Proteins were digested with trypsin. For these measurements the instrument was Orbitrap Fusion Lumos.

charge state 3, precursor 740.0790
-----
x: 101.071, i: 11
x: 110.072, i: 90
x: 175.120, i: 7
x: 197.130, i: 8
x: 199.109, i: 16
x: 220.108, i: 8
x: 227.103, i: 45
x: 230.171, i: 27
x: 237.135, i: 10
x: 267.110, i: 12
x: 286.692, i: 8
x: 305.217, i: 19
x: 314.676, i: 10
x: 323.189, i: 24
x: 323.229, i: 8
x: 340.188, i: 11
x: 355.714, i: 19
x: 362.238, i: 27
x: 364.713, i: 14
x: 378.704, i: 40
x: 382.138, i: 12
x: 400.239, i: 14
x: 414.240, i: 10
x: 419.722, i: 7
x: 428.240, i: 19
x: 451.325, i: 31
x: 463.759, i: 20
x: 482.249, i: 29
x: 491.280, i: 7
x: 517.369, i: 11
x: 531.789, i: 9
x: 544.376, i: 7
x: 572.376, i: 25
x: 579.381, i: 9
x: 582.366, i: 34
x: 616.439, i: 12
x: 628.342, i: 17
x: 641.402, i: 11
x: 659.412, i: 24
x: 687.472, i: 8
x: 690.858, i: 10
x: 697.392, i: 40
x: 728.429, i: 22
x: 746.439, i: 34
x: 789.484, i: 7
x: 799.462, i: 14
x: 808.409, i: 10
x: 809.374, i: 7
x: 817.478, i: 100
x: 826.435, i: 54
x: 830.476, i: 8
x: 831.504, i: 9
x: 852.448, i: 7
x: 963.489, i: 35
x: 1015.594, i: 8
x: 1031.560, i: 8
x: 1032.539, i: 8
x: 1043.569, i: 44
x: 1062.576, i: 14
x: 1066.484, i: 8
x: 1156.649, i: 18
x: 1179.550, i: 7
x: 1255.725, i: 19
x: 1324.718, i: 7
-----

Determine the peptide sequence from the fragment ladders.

The precursor is at m/z 740.0790, its charge is 3+, and its neutral mass is 2217.215 Da.

Series: y; read from: C-terminus; start: water plus a proton (19.018):
y1 451.325: +432.307 = K(+304.21)
y2 582.366: +131.041 = M
y3 697.392: +115.026 = D
y4 826.435: +129.043 = E
y5 963.489: +137.054 = H
y6 1062.576: +99.087 = V
Whole peptide (MH+) minus the last y ion: 1155.65 = residues not identified by this step

b ions: N-terminus first, starting mass one proton (1.007):
b1 362.238: +361.231 = G with the terminal +304.21
b3 572.376: +210.138 = a gap that may be L/I + P (this step gives no order)
b4 659.412: +87.036 = S
b5 746.439: +87.027 = S
b6 817.478: +71.039 = A
b8 1043.569: +226.091 = a gap that may be E + P (this step gives no order)
b9 1156.649: +113.080 = L/I
b10 1255.725: +99.076 = V

These steps get as far as [+304.2071]-G{210.138}SSA{226.091}LVHEDMK[+304.2071], leaving the gaps open. L = Leu or Ile.

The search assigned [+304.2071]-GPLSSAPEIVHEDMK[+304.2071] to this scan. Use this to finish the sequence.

Gap 210.138 -> PL (210.137)
Gap 226.091 -> PE (226.095)
Its calculated mass is 2217.196 Da, and the precursor gives 2217.215.

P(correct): 0.99
Annotated peaks: 110.072 [immonium H], 199.109 [internal-PE-CO], 227.103 [internal-PE], 237.135 [internal-VH], 267.110 [internal-HE], 305.217 [tag ion], 340.188 [y3-H2O^2], 362.238 [b1], 382.138 [internal-HED], 451.325 [y1], 482.249 [y5^2], 531.789 [y6^2], 544.376 [a3], 572.376 [b3], 582.366 [y2], 641.402 [b4-H2O], 659.412 [b4], 697.392 [y3], 728.429 [b5-H2O], 746.439 [b5], 789.484 [a6], 799.462 [b6-H2O], 808.409 [y4-H2O], 817.478 [b6], 826.435 [y4], 963.489 [y5], 1043.569 [b8], 1062.576 [y6], 1156.649 [b9], 1255.725 [b10]